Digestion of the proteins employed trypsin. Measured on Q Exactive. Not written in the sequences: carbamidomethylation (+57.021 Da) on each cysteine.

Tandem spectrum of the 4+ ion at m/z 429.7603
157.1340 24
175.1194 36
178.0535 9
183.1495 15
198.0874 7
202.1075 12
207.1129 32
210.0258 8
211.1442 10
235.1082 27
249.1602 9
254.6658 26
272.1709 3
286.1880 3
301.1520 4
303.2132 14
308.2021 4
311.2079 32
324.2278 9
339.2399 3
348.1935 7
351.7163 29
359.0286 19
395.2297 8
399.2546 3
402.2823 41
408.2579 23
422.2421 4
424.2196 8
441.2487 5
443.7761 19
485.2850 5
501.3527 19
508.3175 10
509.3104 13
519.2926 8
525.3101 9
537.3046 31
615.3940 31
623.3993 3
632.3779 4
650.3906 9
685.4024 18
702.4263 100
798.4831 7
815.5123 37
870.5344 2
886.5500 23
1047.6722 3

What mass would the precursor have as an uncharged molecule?
Applying (m/z − 1.00728) × 4 yields 1715.012 Da.

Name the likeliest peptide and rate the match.
- QSKPILYALSNVVKR - 99%

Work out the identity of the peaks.
* 175.1194 = y1
* 303.2132 = y2
* 402.2823 = y3
* 501.3527 = y4
* 615.3940 = y5
* 308.2021 = y5++
* 702.4263 = y6
* 351.7163 = y6++
* 815.5123 = y7
* 408.2579 = y7++
* 886.5500 = y8
* 443.7761 = y8++
* 525.3101 = y9++
* 441.2487 = b4
* 286.1880 = y2-NH3
* 685.4024 = y6-NH3
* 798.4831 = y7-NH3
* 399.2546 = y7-H2O++
* 198.0874 = b2-H2O
* 424.2196 = b4-NH3
* 537.3046 = b5-NH3
* 650.3906 = b6-NH3
* 183.1495 = internal PI-CO
* 207.1129 = internal YA-CO
* 211.1442 = internal PI
* 235.1082 = internal YA
* 301.1520 = internal SNV
* 324.2278 = internal PIL
* 339.2399 = internal KPI
* 348.1935 = internal LYA

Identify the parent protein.
Apolipoprotein B-100 (LOC123723740, A0A1S3M8S7), residues 423 to 437; it is shared, with other genes numbering 1.